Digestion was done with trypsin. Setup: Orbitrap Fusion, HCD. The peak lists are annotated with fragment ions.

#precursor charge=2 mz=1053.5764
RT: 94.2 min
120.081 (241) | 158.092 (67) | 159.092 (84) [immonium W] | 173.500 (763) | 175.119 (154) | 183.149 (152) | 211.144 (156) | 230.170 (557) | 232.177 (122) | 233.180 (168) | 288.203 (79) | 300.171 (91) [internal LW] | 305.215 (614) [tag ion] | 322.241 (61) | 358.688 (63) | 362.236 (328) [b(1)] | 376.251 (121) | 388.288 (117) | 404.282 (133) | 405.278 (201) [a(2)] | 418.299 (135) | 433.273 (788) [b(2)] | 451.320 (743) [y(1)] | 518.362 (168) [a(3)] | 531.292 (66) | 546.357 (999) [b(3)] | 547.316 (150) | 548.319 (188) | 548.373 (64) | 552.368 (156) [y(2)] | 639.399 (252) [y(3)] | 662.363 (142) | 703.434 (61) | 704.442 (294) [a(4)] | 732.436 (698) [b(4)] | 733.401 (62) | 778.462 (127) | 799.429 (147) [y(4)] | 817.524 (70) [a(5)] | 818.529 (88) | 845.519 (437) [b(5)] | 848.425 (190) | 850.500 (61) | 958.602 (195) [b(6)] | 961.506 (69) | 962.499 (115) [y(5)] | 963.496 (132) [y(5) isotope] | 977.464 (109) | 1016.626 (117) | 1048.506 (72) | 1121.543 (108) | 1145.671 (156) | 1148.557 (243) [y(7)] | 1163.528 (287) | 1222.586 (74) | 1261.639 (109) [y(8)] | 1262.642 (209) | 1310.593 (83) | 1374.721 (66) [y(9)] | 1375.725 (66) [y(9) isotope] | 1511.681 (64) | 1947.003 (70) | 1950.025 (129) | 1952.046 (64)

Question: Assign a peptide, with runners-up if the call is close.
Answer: (tmtpro)-GALWILGEYC(cam)STK(tmtpro)
Certainty: firm, 99%